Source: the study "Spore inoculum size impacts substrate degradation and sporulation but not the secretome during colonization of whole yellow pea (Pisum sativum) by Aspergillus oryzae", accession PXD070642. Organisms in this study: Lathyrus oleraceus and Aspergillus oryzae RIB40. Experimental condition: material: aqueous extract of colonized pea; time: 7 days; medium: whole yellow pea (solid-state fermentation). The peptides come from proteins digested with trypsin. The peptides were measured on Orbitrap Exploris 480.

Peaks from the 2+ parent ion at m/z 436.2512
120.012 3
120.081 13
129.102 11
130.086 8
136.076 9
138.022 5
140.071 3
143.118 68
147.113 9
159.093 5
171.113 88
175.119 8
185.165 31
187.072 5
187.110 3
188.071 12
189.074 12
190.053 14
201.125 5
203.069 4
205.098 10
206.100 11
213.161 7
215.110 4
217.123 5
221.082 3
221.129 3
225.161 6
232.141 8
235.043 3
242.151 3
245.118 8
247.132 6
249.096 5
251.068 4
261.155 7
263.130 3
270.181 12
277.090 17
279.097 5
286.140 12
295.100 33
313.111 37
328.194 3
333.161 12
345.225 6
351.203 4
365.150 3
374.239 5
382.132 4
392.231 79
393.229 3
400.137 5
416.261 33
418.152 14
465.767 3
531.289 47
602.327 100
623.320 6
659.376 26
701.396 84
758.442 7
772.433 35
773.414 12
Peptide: VAVADALGR (confidence 99%)
Molecular formula: C37H66N12O12 | Theoretical neutral mass: 870.4923 Da | Intensity explained: 50% | Bonds covered: 8 of 8 | From protein: DNA, SC011 (AO090011000381, Q2U0M3) | Protein positions: 400-408 | Protein's organism: Aspergillus oryzae | Observed mass: 870.488 Da | Residues the ladder does not order: none
Peaks accounted for: a2 143.118, b2 171.113, y1 175.119, internal AD 187.072, y2 232.141, internal AVA 242.151, b3 270.181, internal VAD 286.140, y3 345.225, y7++ 351.203, y4 416.261, y5 531.289, y6 602.327, y7 701.396, y8 772.433